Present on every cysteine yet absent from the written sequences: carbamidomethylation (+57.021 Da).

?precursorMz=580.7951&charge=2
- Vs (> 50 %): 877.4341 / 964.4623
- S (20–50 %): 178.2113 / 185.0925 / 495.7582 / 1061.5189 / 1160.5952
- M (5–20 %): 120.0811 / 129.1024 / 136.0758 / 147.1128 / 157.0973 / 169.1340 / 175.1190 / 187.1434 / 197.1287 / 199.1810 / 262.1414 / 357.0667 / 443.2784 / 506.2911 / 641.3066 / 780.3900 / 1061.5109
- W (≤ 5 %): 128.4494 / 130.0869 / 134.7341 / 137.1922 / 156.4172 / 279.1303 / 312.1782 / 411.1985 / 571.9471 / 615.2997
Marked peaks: 147.1128 (y1 +K); 262.1414 (y2 +D); 780.3900 (y6); 877.4341 (y7 +P); 964.4623 (y8 +S); 1061.5189 (y9 +P); 197.1287 (b2 +VP); 129.1024 (y1-H2O); 130.0869 (y1-NH3); 615.2997 (y5-H2O); 169.1340 (a2); 1160.5952 (p); 157.0973 (PS-CO internal); 185.0925 (PS internal); 120.0811 (imm. F)
Peptide call: VPSPFELEDK, near certain, 99%
Mods: none | Elemental formula: C53H81N11O18 | Precursor error: -0.4 ppm | Explained intensity: 68% | Bond coverage: 6 of 9 | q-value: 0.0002 | Protein's organism: Trichoplusia ni | Residues the ladder does not order: F5-E8

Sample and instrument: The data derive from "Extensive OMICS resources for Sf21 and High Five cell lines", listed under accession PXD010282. Species in the dataset: Spodoptera frugiperda and Trichoplusia ni. Proteogenomic resource study building genome assemblies and gene predictions for the insect cell lines Sf21 (Spodoptera frugiperda) and High Five (Trichoplusia ni). Deep proteomes of each cell line were acquired to validate predicted genes; there is no experimental treatment. Experimental condition: strain: High Five; material: cells; extract: tryptic peptides, high pH reversed-phase prefractionated; method: MaxQuant Andromeda peak list, HCD FTMS. Digestion: trypsin. Multiply charged fragments may be listed at their singly charged m/z, since the data were charge-deconvoluted.